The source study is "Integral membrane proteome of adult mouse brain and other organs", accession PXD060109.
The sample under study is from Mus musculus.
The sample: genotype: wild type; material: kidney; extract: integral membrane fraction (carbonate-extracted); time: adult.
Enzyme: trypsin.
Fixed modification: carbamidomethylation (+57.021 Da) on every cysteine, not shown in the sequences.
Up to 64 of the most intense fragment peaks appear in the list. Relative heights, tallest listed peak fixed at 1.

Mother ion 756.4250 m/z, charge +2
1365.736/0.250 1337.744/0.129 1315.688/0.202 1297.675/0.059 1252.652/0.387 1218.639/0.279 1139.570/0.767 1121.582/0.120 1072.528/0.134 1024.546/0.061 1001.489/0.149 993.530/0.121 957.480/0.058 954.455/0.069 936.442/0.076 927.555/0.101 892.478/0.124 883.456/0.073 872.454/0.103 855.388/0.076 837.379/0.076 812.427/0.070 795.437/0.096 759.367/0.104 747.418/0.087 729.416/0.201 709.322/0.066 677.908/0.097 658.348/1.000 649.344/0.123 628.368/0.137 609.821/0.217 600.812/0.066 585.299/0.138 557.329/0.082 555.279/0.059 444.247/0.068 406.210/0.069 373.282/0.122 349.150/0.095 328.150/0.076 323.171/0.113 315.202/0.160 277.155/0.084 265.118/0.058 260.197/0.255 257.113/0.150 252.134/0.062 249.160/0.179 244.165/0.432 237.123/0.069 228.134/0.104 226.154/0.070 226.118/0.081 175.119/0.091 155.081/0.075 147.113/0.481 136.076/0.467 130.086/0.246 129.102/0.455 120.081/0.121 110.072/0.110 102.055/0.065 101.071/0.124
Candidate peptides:
1) [+27.9949]-EVATRPLTQDLLK | 0.85
Mods: formylation on the N-terminus; Molecular formula: C66H114N18O22; Calculated mass: 1510.8355 Da; Mass error: -0.0 ppm; Cleavages seen: 9 of 12; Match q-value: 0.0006; Measured neutral mass: 1510.835 Da
Fragment ions: {"y1": 147.11, "y2": 260.20, "y3": 373.28, "y8": 927.56, "y11^2": 628.37, "y12^2": 677.91, "b2": 257.11, "b3": 328.15, "b5": 585.30, "b7": 795.44, "b9": 1024.55, "b10": 1139.57, "b11": 1252.65, "b12": 1365.74, "y1-H2O": 129.10, "y1-NH3": 130.09, "a12": 1337.74, "prec-H2O^2": 747.42, "int(PLTQD)": 555.28, "immonium Q": 101.07, "immonium E": 102.06}